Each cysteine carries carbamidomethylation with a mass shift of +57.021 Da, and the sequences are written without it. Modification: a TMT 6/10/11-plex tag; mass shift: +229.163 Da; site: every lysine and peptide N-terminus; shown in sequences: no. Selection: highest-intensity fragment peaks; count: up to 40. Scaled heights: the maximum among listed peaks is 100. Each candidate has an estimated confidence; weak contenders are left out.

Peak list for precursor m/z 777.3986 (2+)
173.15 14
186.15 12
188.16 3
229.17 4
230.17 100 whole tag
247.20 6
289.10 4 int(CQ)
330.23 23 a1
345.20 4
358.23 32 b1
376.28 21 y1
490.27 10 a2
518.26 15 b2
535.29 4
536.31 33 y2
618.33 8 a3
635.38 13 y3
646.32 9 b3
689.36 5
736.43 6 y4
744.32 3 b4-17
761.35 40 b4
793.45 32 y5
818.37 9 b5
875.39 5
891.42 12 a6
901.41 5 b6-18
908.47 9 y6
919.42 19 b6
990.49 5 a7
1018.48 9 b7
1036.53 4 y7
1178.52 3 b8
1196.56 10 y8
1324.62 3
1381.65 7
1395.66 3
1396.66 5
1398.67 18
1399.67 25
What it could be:
1. QCQN[Deamidated]GTVCK | very high, 99%
Mods: deamidation on N4; Formula: C57[13C]8H110N16[15N]2O21S2; Calculated mass: 1552.7743 Da; Error: +5.3 ppm; Matched intensity: 78%; Bonds covered: 8 of 8; Source protein: Voltage-dependent L-type calcium channel subunit alpha-1C (Cacna1c, Q01815); Location: 325-333; Organism: Mus musculus

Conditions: Species sampled: Mus musculus. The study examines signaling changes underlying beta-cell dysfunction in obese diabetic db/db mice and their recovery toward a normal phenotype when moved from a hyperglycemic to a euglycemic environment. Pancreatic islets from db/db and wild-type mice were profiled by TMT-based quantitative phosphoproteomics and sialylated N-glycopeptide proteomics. Experimental condition: strain: C57BL/6J; material: pancreatic islets.